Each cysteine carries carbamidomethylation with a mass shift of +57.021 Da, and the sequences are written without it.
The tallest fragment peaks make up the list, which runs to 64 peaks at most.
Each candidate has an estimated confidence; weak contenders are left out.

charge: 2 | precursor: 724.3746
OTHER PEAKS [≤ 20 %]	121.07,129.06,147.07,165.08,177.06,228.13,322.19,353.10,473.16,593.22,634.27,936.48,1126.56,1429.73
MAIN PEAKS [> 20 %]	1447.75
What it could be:
* AGVEAGRGLWEFR, probability 60%
Ion assignments:
parent 1447.75
y2 322.19
b11 1126.56
b3 228.13

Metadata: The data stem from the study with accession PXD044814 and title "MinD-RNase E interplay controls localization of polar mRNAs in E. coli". Sample species: Escherichia coli. Experimental condition: strain: chi1488 (minicell-producing); material: minicells (cell poles); extract: anti-GFP pull-down of MS2-GFP-bound RNA, on-bead tryptic digest. Digestion of the proteins employed trypsin. The spectra were recorded on Q Exactive Plus. Peaks come from MaxQuant's processed lists, in which most multiply charged fragments are given as 1+.